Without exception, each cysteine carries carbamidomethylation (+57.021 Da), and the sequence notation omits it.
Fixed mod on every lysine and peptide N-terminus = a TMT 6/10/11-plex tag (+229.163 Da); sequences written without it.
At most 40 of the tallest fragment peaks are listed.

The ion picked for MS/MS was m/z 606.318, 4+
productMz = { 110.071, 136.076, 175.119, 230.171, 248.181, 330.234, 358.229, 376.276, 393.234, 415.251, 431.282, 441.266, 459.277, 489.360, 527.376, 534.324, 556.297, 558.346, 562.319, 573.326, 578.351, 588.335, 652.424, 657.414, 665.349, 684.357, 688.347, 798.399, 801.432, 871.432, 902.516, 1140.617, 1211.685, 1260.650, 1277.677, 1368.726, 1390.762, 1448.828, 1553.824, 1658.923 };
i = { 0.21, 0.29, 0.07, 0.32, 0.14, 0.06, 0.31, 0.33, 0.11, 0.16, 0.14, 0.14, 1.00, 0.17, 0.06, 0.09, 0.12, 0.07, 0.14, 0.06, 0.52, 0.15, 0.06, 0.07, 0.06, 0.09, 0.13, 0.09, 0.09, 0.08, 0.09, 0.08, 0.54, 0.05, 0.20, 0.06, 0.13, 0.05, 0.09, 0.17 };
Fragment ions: Imm-H at 110.071; Imm-Y at 136.076; y1 at 175.119; cleaved tag at 230.171; b1 at 393.234; b2 at 556.297; b3 at 684.357; b4 at 798.399; y7 at 871.432; y9 at 1140.617; y10-NH3 at 1260.650; y10 at 1277.677; y11 at 1390.762; y12 at 1553.824
Likeliest peptide: YYQNAYLHLRPFYSTTR (99%)
PTMs: only the fixed ones
Theoretical neutral mass: 2421.2433 Da
Protein match: Alpha-2-macroglobulin-like protein 1 (A2ML1, A8K2U0)
Location: 434-450
Stretches of unproven order: L9-R10, P11-T16

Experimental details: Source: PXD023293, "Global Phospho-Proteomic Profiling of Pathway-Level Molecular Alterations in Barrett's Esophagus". Species: Homo sapiens. Conditions of this sample: material: esophageal biopsy; multiplexed: Barrett's esophagus, paired adjacent normal and non-Barrett's control biopsies. Proteins were proteolysed with trypsin. Run on Q Exactive HF-X. Fragment peaks have been charge-reduced to 1+ wherever their charge could be determined.